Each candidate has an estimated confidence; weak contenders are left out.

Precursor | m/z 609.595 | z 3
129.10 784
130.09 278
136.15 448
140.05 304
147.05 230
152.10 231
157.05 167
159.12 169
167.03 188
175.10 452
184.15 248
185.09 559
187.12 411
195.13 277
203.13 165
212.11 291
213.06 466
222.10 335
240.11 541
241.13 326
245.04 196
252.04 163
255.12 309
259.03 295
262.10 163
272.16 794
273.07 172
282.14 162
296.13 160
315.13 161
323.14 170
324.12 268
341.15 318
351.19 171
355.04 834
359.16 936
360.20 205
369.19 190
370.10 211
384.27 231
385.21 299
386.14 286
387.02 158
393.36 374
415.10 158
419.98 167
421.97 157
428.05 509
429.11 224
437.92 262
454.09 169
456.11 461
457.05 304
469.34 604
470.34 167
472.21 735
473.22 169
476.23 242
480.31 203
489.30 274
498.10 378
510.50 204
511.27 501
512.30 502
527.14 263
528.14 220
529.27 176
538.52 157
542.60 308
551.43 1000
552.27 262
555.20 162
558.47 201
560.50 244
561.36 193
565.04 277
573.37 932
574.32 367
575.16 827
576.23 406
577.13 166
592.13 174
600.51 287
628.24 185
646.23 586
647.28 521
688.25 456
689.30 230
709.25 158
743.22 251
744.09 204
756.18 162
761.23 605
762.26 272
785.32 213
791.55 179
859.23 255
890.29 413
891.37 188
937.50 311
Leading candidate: EKEEEETS[Phospho]PDTSIPR
ID confidence: fair, 75%
Other contenders: EKEEEET[Phospho]SPDTSIPR (speculative, 25%)
Protein match: Rho guanine nucleotide exchange factor 5 (Arhgef5, E9Q7D5)
Ion assignments (top candidate):
y_1-H2O: 157.05
y_1: 175.10
y_2: 272.16
b_5++: 323.14
a_3: 359.16
b_3-H2O: 369.19
b_3-NH3: 370.10
y_3: 385.21
y_7++: 393.36
y_4: 472.21
y_4 M+1: 473.22
y_9++: 527.14
y_5: 573.37
y_5 M+1: 574.32
y_6: 688.25
y_6 M+1: 689.30
y_7 or y_13++: 785.32

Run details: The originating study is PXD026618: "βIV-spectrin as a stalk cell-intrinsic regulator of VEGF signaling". The sample was obtained from Mus musculus. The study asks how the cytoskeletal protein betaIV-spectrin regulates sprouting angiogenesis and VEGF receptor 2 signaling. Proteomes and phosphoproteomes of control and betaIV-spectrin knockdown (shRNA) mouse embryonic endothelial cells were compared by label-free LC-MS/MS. Sample details: material: endothelial cells; extract: phosphopeptide enrichment, TiO2. Spectra from Orbitrap Fusion Lumos. The fragment scans are low resolution (about ±0.5 m/z).